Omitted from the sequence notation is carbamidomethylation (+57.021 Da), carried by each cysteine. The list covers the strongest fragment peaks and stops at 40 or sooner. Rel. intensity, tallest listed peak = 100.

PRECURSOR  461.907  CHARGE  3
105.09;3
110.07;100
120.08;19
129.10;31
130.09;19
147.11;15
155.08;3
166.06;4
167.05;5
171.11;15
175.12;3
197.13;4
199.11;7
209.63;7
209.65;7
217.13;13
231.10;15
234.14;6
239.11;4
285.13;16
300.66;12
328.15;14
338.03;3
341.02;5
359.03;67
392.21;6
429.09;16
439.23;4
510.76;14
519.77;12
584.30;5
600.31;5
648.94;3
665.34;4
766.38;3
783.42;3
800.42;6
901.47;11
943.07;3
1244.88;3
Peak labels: 110.07 [imm H], 120.08 [imm F], 129.10 [y1-H2O], 130.09 [y1-NH3], 147.11 [y1], 171.11 [a2], 199.11 [b2], 234.14 [y2], 239.11 [internal HT], 285.13 [internal FH], 300.66 [y6^2], 392.21 [y4], 439.23 [internal HTSL], 510.76 [y10-H2O^2], 519.77 [y10^2], 584.30 [y11-H2O^2], 600.31 [y6], 766.38 [b7-H2O], 800.42 [y8], 901.47 [y9]
Candidate peptides:
1) TPFHTSLHAGTSK, probability 99%
Monoisotopic mass: 1382.6943 Da
Share of listed intensity explained: 63%
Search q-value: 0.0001
Taxon: Felis catus
Measured neutral mass: 1382.699 Da
Residues the ladder does not order: T1-P2, S6-L7, H8-A9, G10-T11

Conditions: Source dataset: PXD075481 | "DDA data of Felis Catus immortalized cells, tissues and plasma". The sample is from Felis catus. Resource study building a PeptideAtlas of the domestic cat proteome from immortalized feline cell lines, several tissues and serum using DDA proteomics. Tissues come from a single healthy cat, acquired as technical replicate runs; the aim is identification coverage, not comparison between groups. Tissue homogenized in 8 M urea, reduced (TCEP), alkylated (iodoacetamide), trypsin digested, C18 cleaned; nanoLC DDA on Q Exactive HF, mostly 4 h gradients, three replicate runs per tissue. Conditions of this sample: material: brain tissue; health: healthy. Proteolysis: trypsin. Recorded with HCD fragmentation (instrument: Q Exactive HF).